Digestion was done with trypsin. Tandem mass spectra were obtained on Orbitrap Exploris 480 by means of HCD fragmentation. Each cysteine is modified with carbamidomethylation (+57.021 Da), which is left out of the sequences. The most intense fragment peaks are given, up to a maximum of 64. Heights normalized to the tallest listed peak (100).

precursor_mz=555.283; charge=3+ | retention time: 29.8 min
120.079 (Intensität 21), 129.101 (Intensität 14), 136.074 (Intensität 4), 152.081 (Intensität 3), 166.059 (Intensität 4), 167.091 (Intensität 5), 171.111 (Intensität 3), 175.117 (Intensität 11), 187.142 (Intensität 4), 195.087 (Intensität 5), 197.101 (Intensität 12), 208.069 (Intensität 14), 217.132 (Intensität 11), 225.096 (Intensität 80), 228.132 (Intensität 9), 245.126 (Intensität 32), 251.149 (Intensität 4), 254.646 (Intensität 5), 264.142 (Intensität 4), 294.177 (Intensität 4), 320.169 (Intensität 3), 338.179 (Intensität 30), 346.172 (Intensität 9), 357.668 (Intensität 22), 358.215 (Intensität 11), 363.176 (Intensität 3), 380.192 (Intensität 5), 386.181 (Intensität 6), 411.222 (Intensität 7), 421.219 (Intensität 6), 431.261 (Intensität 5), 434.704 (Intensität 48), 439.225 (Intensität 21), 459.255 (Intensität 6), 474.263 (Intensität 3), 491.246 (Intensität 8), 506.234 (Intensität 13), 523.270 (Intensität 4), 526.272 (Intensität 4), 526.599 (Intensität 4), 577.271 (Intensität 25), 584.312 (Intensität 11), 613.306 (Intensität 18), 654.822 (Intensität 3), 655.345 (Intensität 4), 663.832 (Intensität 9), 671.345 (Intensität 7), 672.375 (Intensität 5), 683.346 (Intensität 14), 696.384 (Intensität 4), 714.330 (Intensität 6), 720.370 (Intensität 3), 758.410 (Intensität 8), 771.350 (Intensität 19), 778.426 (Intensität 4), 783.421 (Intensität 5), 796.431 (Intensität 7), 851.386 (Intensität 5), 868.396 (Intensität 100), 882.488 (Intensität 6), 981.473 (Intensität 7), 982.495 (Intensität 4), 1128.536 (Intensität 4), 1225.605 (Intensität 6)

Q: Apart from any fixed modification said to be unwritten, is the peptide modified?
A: No, there is none to report.

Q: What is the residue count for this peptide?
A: The peptide is 15 residues long.

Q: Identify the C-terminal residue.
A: Arginine, R.

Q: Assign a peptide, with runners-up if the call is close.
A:
#1 SHLTPFLPGHAAMER: high, 99%

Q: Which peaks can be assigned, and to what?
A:
* 175.117 = y1
* 506.234 = y4
* 577.271 = y5
* 714.330 = y6
* 357.668 = y6++
* 771.350 = y7
* 386.181 = y7++
* 868.396 = y8
* 434.704 = y8++
* 491.246 = y9++
* 1225.605 = y11
* 613.306 = y11++
* 663.832 = y12++
* 720.370 = y13++
* 526.272 = y14+++
* 225.096 = b2
* 338.179 = b3
* 439.225 = b4
* 683.346 = b6
* 796.431 = b7
* 654.822 = y12-H2O++
* 320.169 = b3-H2O
* 421.219 = b4-H2O
* 778.426 = b7-H2O
* 197.101 = a2
* 167.091 = internal-GH-CO
* 195.087 = internal-GH
* 217.132 = internal-PF-CO
* 245.126 = internal-PF
* 251.149 = internal-HL
* 346.172 = internal-TPF
* 363.176 = internal-PGHA
* 459.255 = internal-LTPF
* 120.079 = imm(F)